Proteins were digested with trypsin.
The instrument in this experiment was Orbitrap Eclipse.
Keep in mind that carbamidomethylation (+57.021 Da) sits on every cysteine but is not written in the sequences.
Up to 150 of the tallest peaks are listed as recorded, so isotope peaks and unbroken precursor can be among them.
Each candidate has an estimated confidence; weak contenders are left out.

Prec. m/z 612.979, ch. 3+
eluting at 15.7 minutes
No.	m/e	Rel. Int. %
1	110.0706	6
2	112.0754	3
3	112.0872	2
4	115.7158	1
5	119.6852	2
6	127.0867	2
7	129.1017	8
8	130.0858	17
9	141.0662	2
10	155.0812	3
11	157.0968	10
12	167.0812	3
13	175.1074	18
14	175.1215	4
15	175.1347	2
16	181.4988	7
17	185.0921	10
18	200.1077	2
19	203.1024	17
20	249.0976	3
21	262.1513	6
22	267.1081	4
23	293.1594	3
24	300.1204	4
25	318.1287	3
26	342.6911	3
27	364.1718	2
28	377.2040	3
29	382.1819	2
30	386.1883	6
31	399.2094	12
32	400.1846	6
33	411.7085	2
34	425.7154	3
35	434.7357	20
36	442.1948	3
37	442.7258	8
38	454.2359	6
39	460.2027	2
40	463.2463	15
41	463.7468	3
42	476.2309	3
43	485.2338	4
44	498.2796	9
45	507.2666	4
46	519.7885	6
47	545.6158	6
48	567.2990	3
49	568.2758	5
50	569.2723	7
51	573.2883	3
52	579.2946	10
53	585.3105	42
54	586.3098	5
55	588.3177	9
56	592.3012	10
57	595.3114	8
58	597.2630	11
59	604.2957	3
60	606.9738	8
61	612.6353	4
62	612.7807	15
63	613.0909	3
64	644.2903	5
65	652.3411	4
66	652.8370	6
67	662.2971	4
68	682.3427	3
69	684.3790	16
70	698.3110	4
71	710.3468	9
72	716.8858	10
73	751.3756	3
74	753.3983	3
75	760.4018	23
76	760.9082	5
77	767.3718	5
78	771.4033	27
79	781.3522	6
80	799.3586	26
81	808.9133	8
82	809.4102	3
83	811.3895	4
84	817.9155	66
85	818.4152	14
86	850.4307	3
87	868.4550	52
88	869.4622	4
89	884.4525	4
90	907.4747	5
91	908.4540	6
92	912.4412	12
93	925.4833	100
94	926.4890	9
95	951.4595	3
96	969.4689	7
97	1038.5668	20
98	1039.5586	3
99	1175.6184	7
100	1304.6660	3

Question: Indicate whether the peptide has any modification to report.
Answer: No modification to report.

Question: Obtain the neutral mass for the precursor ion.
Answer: Multiplying (m/z − 1.00728) by 3 gives a neutral mass of 1835.915 Da.

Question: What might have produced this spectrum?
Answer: TTDSKEHIGPSVSVHSR, almost certain, 99%

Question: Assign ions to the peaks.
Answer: 110.0706 is immonium H, 112.0872 is immonium R-NH3, 127.0867 is int(GP-CO), 155.0812 is int(GP), 175.1074 is a2+, 175.1215 is y1+, 185.0921 is b2-H2O+, 200.1077 is y3++, 203.1024 is b2+, 249.0976 is int(EH-H2O), 262.1513 is y2+, 267.1081 is int(EH), 293.1594 is y5++, 300.1204 is b3-H2O+, 318.1287 is b3+, 342.6911 is y6++, 377.2040 is y7-H2O++, 382.1819 is y3-NH3+, 399.2094 is y3+, 400.1846 is b7++, 434.7357 is y8++, 454.2359 is y9-H2O++, 460.2027 is int(DSKE), 463.2463 is y9++, 463.7468 is y9++ 13C, 476.2309 is b9-H2O++, 485.2338 is b9++, 498.2796 is y4+, 507.2666 is y14+++, 519.7885 is y10++, 545.6158 is y15+++, 567.2990 is y5-H2O+, 568.2758 is y5-NH3+, 579.2946 is y16+++, 585.3105 is y5+, 586.3098 is y5+ 13C, 588.3177 is y11++, 606.9738 is p-H2O+++, 644.2903 is b6-H2O+, 652.8370 is y12++, 662.2971 is b6+, 684.3790 is y6+, 716.8858 is y13++, 753.3983 is y7-H2O+, 760.4018 is y14++, 760.9082 is y14++ 13C, 771.4033 is y7+, 781.3522 is b7-H2O+, 799.3586 is b7+, 808.9133 is y15-H2O++, 809.4102 is y15-H2O++ 13C, 817.9155 is y15++, 818.4152 is y15++ 13C, 868.4550 is y8+, 869.4622 is y8+ 13C, 884.4525 is a8+, 907.4747 is y9-H2O+, 908.4540 is y9-NH3+, 912.4412 is b8+, 925.4833 is y9+, 926.4890 is y9+ 13C, 951.4595 is b9-H2O+, 969.4689 is b9+, 1038.5668 is y10+, 1175.6184 is y11+, 1304.6660 is y12+